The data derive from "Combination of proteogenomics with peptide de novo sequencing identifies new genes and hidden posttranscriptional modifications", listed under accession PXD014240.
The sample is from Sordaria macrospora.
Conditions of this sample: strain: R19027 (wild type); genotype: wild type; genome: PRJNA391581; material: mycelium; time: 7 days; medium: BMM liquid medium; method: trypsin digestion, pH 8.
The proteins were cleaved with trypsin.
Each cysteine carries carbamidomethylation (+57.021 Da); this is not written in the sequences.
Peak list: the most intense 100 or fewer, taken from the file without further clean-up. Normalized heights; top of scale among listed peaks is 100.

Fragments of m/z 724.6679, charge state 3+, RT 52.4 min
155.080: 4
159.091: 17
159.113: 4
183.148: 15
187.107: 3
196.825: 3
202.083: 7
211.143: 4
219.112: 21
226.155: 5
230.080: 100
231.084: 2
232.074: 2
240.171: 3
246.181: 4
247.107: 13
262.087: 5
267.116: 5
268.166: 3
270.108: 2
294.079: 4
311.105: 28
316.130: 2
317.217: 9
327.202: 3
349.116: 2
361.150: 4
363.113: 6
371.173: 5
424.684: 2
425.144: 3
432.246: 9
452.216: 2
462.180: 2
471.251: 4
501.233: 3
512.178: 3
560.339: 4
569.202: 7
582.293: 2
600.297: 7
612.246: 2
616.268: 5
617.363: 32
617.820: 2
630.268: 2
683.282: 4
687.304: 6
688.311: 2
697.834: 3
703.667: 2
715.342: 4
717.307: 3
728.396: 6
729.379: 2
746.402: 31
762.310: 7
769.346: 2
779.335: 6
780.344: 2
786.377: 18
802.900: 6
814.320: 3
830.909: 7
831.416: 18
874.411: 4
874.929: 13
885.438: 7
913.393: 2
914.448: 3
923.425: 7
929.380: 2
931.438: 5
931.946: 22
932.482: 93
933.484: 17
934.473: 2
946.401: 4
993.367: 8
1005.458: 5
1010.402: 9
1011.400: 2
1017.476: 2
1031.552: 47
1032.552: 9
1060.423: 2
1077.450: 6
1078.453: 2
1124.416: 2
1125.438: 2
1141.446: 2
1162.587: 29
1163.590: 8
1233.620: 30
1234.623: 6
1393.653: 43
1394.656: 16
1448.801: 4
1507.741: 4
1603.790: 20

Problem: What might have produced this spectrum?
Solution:
  YM(ox)NSGPICAMVWEGKDAVK (prob. 99%)

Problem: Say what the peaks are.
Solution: y2 246.181, y3 317.217, y3(2+) 159.113, y4 432.246, y5 560.339, y6 617.363, y7 746.402, y8 932.482, y9 1031.552, y10 1162.587, y11 1233.620, y12 1393.653, y14 1603.790, y15(2+) 830.909, y17(2+) 931.438, b2 311.105, b3 425.144, b4 512.178, b5 569.202, b7 779.335, b9 1010.402, b10 1141.446, y7-H2O 728.396, y7-NH3 729.379, b2-CH4SO 247.107, b3-CH4SO 361.150, b7-CH4SO 715.342, b7-NH3 762.310, b9-CH4SO 946.401, b9-NH3 993.367, b10-CH4SO 1077.450, b10-NH3 1124.416, int(GP) 155.080, int(PI-CO) 183.148, int(NS) 202.083, int(PI) 211.143, int(CA) 232.074, int(M(ox)N) 262.087, int(GPI) 268.166, int(WE) 316.130, int(M(ox)NS) 349.116, int(CAM) 363.113, int(PIC) 371.173, int(CAMV) 462.180, Imm-W 159.091, b7 M+1 780.344, y8 M+1 933.484, b9 M+1 1011.400, y9 M+1 1032.552, b10-CH4SO M+1 1078.453, y10 M+1 1163.590, y11 M+1 1234.623, y12 M+1 1394.656

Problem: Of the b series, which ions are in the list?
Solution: b2, b3, b4, b5, b7, b9 and b10.

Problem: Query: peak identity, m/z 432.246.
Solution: m/z 432.246 is due to y4, that is, the last 4 residues (DAVK), charge 1+.

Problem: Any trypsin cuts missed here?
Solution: Cleavage was missed after K15, for a total of 1.

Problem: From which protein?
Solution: Nucleoside diphosphate kinase (SMACR_04392, A0A8S8ZKY4), residues 193 to 211.